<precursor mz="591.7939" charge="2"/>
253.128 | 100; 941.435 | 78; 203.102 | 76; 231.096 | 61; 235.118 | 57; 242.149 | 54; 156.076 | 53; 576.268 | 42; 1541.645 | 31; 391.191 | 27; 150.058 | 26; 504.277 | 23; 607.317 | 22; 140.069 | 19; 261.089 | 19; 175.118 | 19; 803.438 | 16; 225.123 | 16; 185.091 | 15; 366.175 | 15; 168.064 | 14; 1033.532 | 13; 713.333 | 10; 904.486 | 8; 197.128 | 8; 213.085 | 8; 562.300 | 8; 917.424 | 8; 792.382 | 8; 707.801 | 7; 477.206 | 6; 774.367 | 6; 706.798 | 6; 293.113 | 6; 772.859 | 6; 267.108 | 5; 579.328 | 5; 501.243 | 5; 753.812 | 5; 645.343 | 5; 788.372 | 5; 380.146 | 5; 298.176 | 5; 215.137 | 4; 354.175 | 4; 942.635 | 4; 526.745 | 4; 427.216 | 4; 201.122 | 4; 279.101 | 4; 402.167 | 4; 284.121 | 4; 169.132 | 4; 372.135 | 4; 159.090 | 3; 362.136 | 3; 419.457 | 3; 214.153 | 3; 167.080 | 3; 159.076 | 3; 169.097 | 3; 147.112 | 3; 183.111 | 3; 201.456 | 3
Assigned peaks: 150.06 y1; 279.10 y2; 380.15 y3; 576.27 y5; 713.33 y6; 941.44 y8; 242.15 b2; 607.32 b5; 803.44 b7; 904.49 b8; 1033.53 b9; 261.09 y2-H2O; 362.14 y3-H2O; 225.12 b2-NH3; 214.15 a2; 298.18 PVT internal; 366.18 VEH internal; 427.22 PVTE internal
Top candidate: LQVEHPVTEM - 0.99
Mods: none
Mass error: -1.5 ppm
Matched intensity: 34%
Species: Homo sapiens
Stretches of unproven order: L1-Q2, V3-E4, P6-V7

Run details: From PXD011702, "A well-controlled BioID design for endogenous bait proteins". Taxonomy: Homo sapiens. Experimental condition: strain: HCT116; material: cells; treatment: doxorubicin and biotin; dose: doxorubicin 1 µM; biotin 50 µM; time: 24 h; medium: McCoy's 5A with dialyzed FBS; extract: streptavidin enrichment of biotinylated proteins. Digestion enzyme: trypsin. MS/MS acquired on Q Exactive. Processing: isotope clusters collapsed and converted to charge 1; other peaks left as measured.